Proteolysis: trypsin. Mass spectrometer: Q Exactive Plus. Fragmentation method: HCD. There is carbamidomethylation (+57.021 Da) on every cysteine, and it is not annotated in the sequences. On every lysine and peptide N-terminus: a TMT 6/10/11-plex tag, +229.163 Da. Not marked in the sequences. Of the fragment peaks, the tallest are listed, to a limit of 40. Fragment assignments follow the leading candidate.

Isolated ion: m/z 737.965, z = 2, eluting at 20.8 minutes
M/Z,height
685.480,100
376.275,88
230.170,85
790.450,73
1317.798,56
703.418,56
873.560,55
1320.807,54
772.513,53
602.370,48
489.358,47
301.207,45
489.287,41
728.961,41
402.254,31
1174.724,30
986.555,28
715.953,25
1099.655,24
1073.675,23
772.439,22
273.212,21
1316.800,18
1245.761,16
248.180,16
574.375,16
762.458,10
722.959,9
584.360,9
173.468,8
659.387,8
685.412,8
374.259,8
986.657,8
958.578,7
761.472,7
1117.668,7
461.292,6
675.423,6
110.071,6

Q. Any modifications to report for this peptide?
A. No, there is none to report.

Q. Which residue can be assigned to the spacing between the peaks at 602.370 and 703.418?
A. The two peaks differ by 101.048; this matches threonine (T), residue mass 101.048.

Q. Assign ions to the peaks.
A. y1 +K (376.275) | y2 +L (489.358) | y4 +PV (685.480) | y5 +S (772.513) | y6 +T (873.560) | y8 +SL (1073.675) | y9 +T (1174.724) | b1 +A (301.207) | b2 +T (402.254) | b3 +S (489.287) | b4 +L (602.370) | b5 +T (703.418) | b6 +S (790.450) | b9 +PVL (1099.655) | b4-18 (584.360) | b5-18 (685.412) | b6-18 (772.439) | a1 (273.212) | a2 (374.259) | a3 (461.292) | a4 (574.375) | a5 (675.423) | a6 (762.458) | precursor-18^2 (728.961) | whole tag (230.170)

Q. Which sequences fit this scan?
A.
* ATSLTSPVLK, probability 99%

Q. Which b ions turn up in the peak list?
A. b1, b2, b3, b4, b5, b6 and b9.

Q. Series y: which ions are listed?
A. y1, y2, y4, y5, y6, y8 and y9.

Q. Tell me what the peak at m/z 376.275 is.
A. m/z 376.275 is labelled y1, which refers to the last residue (K), charge 1+.